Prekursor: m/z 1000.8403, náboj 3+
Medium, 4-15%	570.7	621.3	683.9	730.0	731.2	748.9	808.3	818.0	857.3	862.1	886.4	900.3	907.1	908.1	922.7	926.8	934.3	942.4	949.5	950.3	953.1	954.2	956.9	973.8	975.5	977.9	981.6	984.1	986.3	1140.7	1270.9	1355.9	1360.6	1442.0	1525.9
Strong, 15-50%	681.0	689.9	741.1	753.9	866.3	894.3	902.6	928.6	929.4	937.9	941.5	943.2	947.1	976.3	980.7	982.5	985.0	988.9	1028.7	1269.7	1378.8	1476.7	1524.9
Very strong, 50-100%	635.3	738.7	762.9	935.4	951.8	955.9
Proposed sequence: (+229.16)-K(+229.16)APAGQEEPGTPPSS(+79.97)PLSAEQLDR
Assignment confidence: weak, 60%
Also possible: (+229.16)-K(+229.16)APAGQEEPGTPPS(+79.97)SPLSAEQLDR [very weak, 25%]
Positional isomers that this scan does not fully resolve.
Species: Homo sapiens
Peak labels, assuming the first: b8++ (635.3); b9++ (683.9); y13++ (738.7); b11++ (762.9); y15++ (818.0); y16++ (866.3); b15-H3PO4++ (937.9); y9 (1028.7); b7 (1140.7); b8 (1269.7); b8 13C (1270.9); y13 (1476.7); b11 (1524.9); b11 13C (1525.9)

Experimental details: The material is from Homo sapiens. The sample: strain: HEK293T; material: cells; extract: phosphopeptide enrichment (Fe-NTA); fraction: 4. Digestion protease: trypsin. Measured on Orbitrap Fusion Lumos (CID). Fragment tolerance: 0.5 m/z.